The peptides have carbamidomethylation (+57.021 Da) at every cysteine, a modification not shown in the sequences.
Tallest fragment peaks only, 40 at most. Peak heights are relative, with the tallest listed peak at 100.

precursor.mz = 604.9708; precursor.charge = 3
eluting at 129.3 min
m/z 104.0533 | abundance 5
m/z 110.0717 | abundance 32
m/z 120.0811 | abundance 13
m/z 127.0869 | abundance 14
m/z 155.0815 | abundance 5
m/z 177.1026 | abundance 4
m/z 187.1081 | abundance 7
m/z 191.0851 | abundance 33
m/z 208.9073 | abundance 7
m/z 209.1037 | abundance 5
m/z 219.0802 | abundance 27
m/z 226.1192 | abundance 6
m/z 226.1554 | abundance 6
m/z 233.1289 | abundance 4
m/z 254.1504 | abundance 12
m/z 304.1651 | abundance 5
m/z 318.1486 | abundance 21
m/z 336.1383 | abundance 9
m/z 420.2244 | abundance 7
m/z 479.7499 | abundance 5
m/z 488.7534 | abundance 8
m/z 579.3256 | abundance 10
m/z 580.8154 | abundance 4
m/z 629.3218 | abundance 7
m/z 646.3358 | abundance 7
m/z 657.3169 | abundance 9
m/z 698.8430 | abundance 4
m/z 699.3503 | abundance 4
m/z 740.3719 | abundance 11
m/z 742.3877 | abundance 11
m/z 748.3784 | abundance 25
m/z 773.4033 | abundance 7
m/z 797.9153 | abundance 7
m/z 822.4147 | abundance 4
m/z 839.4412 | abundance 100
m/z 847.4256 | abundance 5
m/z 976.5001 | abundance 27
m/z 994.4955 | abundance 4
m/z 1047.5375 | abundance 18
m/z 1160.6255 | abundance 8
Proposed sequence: M(+15.99)AVGFMLAHPYGFTRV (confidence 99%)
Modifications: oxidation on M1 | Calculated mass: 1811.8851 Da | Mass error: +3.0 ppm | Bonds covered: 9 of 15 | Neutral mass: 1811.891 Da | Order not shown by the fragments: M1-A2, G4-F5, G12-V16
Assignments:
m/z 104.0533 | abundance 5 | ann M immonium
m/z 110.0717 | abundance 32 | ann H immonium
m/z 120.0811 | abundance 13 | ann F immonium
m/z 127.0869 | abundance 14 | ann ?
m/z 155.0815 | abundance 5 | ann b2-CH4SO
m/z 177.1026 | abundance 4 | ann ?
m/z 187.1081 | abundance 7 | ann ?
m/z 191.0851 | abundance 33 | ann a2
m/z 208.9073 | abundance 7 | ann ?
m/z 209.1037 | abundance 5 | ann int. AH
m/z 219.0802 | abundance 27 | ann b2
m/z 226.1192 | abundance 6 | ann ?
m/z 226.1554 | abundance 6 | ann ?
m/z 233.1289 | abundance 4 | ann ?
m/z 254.1504 | abundance 12 | ann b3-CH4SO
m/z 304.1651 | abundance 5 | ann int. VGF
m/z 318.1486 | abundance 21 | ann b3
m/z 336.1383 | abundance 9 | ann int. GFM
m/z 420.2244 | abundance 7 | ann y7 2+
m/z 479.7499 | abundance 5 | ann y8-H2O 2+
m/z 488.7534 | abundance 8 | ann y8 2+
m/z 579.3256 | abundance 10 | ann y5
m/z 580.8154 | abundance 4 | ann y10 2+
m/z 629.3218 | abundance 7 | ann ?
m/z 646.3358 | abundance 7 | ann y11 2+
m/z 657.3169 | abundance 9 | ann ?
m/z 698.8430 | abundance 4 | ann ?
m/z 699.3503 | abundance 4 | ann ?
m/z 740.3719 | abundance 11 | ann ?
m/z 742.3877 | abundance 11 | ann y6
m/z 748.3784 | abundance 25 | ann y13 2+
m/z 773.4033 | abundance 7 | ann b8-CH4SO
m/z 797.9153 | abundance 7 | ann y14 2+
m/z 822.4147 | abundance 4 | ann y7-NH3
m/z 839.4412 | abundance 100 | ann y7
m/z 847.4256 | abundance 5 | ann ?
m/z 976.5001 | abundance 27 | ann y8
m/z 994.4955 | abundance 4 | ann ?
m/z 1047.5375 | abundance 18 | ann y9
m/z 1160.6255 | abundance 8 | ann y10

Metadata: Sample origin: Homo sapiens. Sample details: material: stimulated saliva; extract: LysC and trypsin digest; method: nano-LC C18 reversed phase, Q Exactive HF, top12 DDA HCD. MS2 fragmentation method: HCD.